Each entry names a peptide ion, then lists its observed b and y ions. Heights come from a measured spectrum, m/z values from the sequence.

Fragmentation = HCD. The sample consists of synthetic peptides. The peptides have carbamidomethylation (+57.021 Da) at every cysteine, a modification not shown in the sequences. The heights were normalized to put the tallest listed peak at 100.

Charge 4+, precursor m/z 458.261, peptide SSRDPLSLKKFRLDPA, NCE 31
	(175.071,1) <b_2>
	(187.108,43) <y_2>
	(223.603,20) <b_4++>
	(272.130,17) <b_5++>
	(302.135,1) <y_3>
	(328.672,5) <b_6++>
	(331.172,3) <b_3>
	(372.188,2) <b_7++>
	(392.236,1) <y_10+++>
	(446.199,56) <b_4>
	(462.282,7) <y_12+++>
	(472.609,2) <b_12+++>
	(487.793,9) <y_8++>
	(510.303,1) <b_13+++>
	(543.252,33) <b_5>
	(544.335,6) <y_9++>
	(548.646,100) <b_14+++>
	(552.658,3) <y_14+++>
	(556.825,2) <b_10++>
	(571.320,3) <y_5>
	(580.997,18) <b_15+++>
	(581.669,16) <y_15+++>
	(587.851,48) <y_10++>
	(644.393,5) <y_11++>
	(656.336,6) <b_6>
	(692.919,3) <y_12++>
	(718.388,8) <y_6>
	(743.368,5) <b_7>
	(822.465,2) <b_14++>
	(846.483,10) <y_7>
	(856.452,4) <b_8>
	(974.578,3) <y_8>

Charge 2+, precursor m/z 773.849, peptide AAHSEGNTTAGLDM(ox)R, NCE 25
	(175.119,3) <y_1>
	(280.140,40) <b_3>
	(322.154,38) <y_2>
	(367.172,16) <b_4>
	(437.181,8) <y_3>
	(496.215,16) <b_5>
	(550.265,1) <y_4>
	(553.237,6) <b_6>
	(607.287,14) <y_5>
	(667.279,8) <b_7>
	(678.324,9) <y_6>
	(702.812,100) <y_13++>
	(738.331,11) <y_14++>
	(768.327,8) <b_8>
	(779.372,9) <y_7>
	(869.375,4) <b_9>
	(880.419,8) <y_8>
	(940.412,8) <b_10>
	(994.462,6) <y_9>
	(997.433,2) <b_11>
	(1051.484,22) <y_10>
	(1110.517,7) <b_12>
	(1180.526,17) <y_11>
	(1225.544,18) <b_13>
	(1267.558,31) <y_12>

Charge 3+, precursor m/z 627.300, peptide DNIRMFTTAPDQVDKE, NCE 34
	(148.060,68) <y_1>
	(230.077,23) <b_2>
	(250.135,2) <b_4++>
	(276.155,32) <y_2>
	(315.655,3) <b_5++>
	(343.161,10) <b_3>
	(389.189,4) <b_6++>
	(391.182,25) <y_3>
	(415.698,100) <y_7++>
	(439.713,4) <b_7++>
	(451.217,11) <y_8++>
	(490.251,18) <y_4>
	(499.262,16) <b_4>
	(618.309,20) <y_5>
	(630.303,18) <b_5>
	(733.336,22) <y_6>
	(777.371,23) <b_6>
	(830.389,81) <y_7>
	(878.419,13) <b_7>
	(901.426,9) <y_8>
	(979.467,18) <b_8>
	(1002.474,4) <y_9>
	(1050.504,21) <b_9>

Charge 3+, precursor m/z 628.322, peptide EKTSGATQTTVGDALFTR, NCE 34
	(175.119,14) <y_1>
	(258.145,6) <b_2>
	(276.167,5) <y_2>
	(359.193,4) <b_3>
	(402.198,2) <b_8++>
	(423.235,17) <y_3>
	(439.740,2) <y_8++>
	(536.319,14) <y_4>
	(574.283,7) <b_6>
	(607.356,42) <y_5>
	(675.331,6) <b_7>
	(722.383,20) <y_6>
	(779.405,100) <y_7>
	(803.389,7) <b_8>
	(878.473,37) <y_8>
	(904.437,3) <b_9>
	(979.521,16) <y_9>
	(1005.485,4) <b_10>
	(1080.568,10) <y_10>

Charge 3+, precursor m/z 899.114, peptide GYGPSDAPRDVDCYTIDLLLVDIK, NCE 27
	(147.113,28) <y_1>
	(221.092,24) <b_2>
	(260.197,38) <y_2>
	(278.114,18) <b_3>
	(375.224,26) <y_3>
	(474.292,35) <y_4>
	(577.225,11) <b_6>
	(587.376,34) <y_5>
	(695.788,10) <b_13++>
	(700.460,50) <y_6>
	(777.320,8) <b_14++>
	(813.544,32) <y_7>
	(827.844,20) <b_15++>
	(928.571,100) <y_8>
	(941.899,11) <b_17++>
	(1024.540,36) <y_17++>
	(1041.655,60) <y_9>
	(1060.059,46) <y_18++>
	(1115.512,9) <b_11>
	(1117.572,17) <y_19++>
	(1142.703,56) <y_10>
	(1161.088,17) <y_20++>
	(1209.615,37) <y_21++>
	(1238.125,48) <y_22++>
	(1305.766,14) <y_11>
	(1390.569,10) <b_13>
	(1465.797,10) <y_12>
	(1553.633,10) <b_14>
	(1767.764,9) <b_16>

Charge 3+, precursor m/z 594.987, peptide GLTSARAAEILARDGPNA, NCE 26
	(171.113,24) <b_2>
	(204.098,1) <y_2>
	(272.160,10) <b_3>
	(301.151,12) <y_3>
	(358.172,3) <y_4>
	(364.706,3) <b_8++>
	(407.214,13) <y_8++>
	(429.227,18) <b_9++>
	(463.756,6) <y_9++>
	(473.199,3) <y_5>
	(485.769,21) <b_10++>
	(542.311,9) <b_11++>
	(577.830,3) <b_12++>
	(629.300,16) <y_6>
	(655.881,13) <b_13++>
	(657.368,4) <b_7>
	(677.365,3) <y_13++>
	(700.337,76) <y_7>
	(712.884,12) <y_14++>
	(713.394,15) <b_14++>
	(728.405,7) <b_8>
	(741.905,48) <b_15++>
	(756.400,37) <y_15++>
	(790.431,1) <b_16++>
	(806.924,100) <y_16++>
	(813.421,46) <y_8>
	(847.453,25) <b_17++>
	(857.448,58) <b_9>
	(926.505,9) <y_9>
	(970.532,37) <b_10>
	(1055.548,3) <y_10>